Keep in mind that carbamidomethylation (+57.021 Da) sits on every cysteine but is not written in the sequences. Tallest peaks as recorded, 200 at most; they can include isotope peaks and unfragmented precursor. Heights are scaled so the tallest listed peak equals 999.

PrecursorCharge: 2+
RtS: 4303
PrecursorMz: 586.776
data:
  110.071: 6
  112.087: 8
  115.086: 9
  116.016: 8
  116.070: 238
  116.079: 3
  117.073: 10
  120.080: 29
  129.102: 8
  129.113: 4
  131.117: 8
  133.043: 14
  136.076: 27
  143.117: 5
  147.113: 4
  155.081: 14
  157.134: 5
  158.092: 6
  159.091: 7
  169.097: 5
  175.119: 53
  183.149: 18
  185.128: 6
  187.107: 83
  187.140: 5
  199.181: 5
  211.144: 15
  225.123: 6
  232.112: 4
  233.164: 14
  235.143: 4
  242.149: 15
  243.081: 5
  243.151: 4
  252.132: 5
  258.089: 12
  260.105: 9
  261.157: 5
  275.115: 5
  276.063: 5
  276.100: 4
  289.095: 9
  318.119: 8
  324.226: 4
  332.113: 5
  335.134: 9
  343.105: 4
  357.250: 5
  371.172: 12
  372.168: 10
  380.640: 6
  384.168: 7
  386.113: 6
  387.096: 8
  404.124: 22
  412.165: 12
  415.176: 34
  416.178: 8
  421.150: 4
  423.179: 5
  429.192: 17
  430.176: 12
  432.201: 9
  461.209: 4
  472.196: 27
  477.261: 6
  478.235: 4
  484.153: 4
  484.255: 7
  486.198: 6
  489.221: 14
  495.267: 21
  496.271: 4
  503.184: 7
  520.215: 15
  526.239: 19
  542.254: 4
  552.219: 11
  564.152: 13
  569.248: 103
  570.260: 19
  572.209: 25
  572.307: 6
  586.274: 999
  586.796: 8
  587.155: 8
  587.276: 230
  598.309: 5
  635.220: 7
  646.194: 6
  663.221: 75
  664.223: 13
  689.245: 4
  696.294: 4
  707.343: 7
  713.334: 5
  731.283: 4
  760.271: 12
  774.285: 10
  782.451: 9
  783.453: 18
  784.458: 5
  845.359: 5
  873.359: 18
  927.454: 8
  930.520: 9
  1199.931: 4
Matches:
- VCQDCPLLAP, high
Modifications: only the fixed ones | Elemental formula: C49H81N13O16S2 | Theoretical neutral mass: 1171.5366 Da | Bonds covered: 7 of 9 | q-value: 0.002 | Species: Homo sapiens | Cleavage: one end was not made by the enzyme
Fragment annotation: 116.07 [y1], 117.07 [y1 M+1], 133.04 [immonium C(cam)], 169.10 [y2-H2O], 187.11 [y2], 232.11 [a2], 260.11 [b2], 324.23 [internal-PLL], 371.17 [internal-CPL], 404.12 [internal-CQD], 484.26 [internal-CPLL], 486.20 [internal-DCPL], 503.18 [b4], 564.15 [internal-CQDC], 646.19 [b5-NH3], 663.22 [b5], 664.22 [b5 M+1], 760.27 [b6], 845.36 [a7], 873.36 [b7]

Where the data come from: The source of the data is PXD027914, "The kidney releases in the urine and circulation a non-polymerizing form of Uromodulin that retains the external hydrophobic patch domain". Organism of origin: Homo sapiens. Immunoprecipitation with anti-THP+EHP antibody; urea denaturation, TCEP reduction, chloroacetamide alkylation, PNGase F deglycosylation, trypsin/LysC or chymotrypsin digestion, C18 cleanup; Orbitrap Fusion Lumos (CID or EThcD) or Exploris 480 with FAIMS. Sample details: material: urine; method: Orbitrap Exploris 480, FAIMS 3 compensation voltages, 180 min gradient. Proteolysis was carried out with trypsin. Fragmentation = HCD.